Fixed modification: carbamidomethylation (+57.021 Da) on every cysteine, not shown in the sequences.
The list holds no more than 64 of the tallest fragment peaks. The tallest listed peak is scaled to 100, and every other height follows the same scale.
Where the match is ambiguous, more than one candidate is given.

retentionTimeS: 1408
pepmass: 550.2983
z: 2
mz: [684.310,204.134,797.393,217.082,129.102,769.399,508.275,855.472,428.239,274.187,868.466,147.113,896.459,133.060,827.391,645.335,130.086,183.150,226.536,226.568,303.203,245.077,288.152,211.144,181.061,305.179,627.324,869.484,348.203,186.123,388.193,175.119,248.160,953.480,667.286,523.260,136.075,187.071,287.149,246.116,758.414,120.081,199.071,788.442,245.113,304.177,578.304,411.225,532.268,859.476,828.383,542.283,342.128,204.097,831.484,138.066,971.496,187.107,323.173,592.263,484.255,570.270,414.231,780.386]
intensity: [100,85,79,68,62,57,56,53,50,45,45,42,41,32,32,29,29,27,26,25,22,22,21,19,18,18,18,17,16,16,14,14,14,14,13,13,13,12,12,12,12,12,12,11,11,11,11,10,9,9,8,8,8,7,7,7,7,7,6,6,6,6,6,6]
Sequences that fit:
#1 RYYSNIVGK, confident, 99%
Modified residues: none | Explained intensity: 42% | Bonds covered: 5 of 8 | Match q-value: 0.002 | Protein match: FprA family A-type flavoprotein (CBS1_09745, A0ABX5QU41) | Protein positions: 193-201 | Taxon: Fervidobacterium changbaicum
What each peak is: 129.102 = y1-H2O | 130.086 = y1-NH3 | 136.075 = immonium Y | 147.113 = y1 | 186.123 = y2-H2O | 187.107 = y2-NH3 | 204.134 = y2 | 303.203 = y3 | 414.231 = int(SNIV) | 570.270 = b4 | 667.286 = b5-NH3 | 684.310 = b5 | 769.399 = a6 | 797.393 = b6 | 868.466 = a7 | 896.459 = b7 | 953.480 = b8

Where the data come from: The biological material was derived from Fervidobacterium changbaicum. Sample conditions: strain: CBS-1; genome: CP026721. Protein cleavage by trypsin. Source instrument: Orbitrap Exploris 480.